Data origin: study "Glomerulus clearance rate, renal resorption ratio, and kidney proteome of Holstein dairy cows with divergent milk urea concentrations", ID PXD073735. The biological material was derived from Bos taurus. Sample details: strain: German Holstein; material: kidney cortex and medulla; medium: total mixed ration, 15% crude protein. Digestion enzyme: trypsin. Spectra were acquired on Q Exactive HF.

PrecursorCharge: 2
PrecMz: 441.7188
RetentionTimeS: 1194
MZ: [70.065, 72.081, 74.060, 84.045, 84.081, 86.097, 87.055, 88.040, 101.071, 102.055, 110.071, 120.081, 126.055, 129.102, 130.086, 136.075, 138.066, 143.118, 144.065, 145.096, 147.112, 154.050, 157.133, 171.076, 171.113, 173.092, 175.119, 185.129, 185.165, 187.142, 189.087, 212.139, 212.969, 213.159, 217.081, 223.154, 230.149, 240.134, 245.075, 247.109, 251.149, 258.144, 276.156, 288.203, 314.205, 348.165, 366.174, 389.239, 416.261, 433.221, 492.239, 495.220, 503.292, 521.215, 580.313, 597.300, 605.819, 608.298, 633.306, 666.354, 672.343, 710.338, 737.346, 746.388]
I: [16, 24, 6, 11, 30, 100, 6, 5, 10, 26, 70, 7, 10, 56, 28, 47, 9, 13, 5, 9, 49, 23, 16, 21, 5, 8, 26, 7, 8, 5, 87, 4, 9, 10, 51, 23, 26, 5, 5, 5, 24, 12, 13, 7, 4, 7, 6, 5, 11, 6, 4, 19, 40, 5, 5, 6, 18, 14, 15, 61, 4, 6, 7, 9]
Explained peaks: 175.119 [y_1 +R] | 288.203 [y_2 +L] | 416.261 [y_3 +Q] | 503.292 [y_4 +S] | 666.354 [y_5 +Y] | 217.081 [b_2 +SE] | 189.087 [a_2] | 84.045 [imm E-H2O] | 86.097 [imm L/I] | 101.071 [imm Q] | 102.055 [imm E] | 136.075 [imm Y]
Proposed peptide: SEYSQLR (confidence 0.98)
Modifications: none
Elemental formula: C37H59N11O14
Precursor error: -1.4 ppm
Intensity explained: 40%
From protein: Spectrin beta chain (SPTBN2, A0AAA9TLS4)
Taxon: Bos taurus
Residues the ladder does not order: S1-E2
Probably co-isolated: HLDELEK (2+, m/z 442.23): 147.112 [y_1] | 251.149 [b_2] | 276.156 [y_2] | 366.174 [b_3] | 389.239 [y_3] | 495.220 [b_4] | 608.298 [b_5] | 633.306 [y_5] | 737.346 [b_6] | 746.388 [y_6]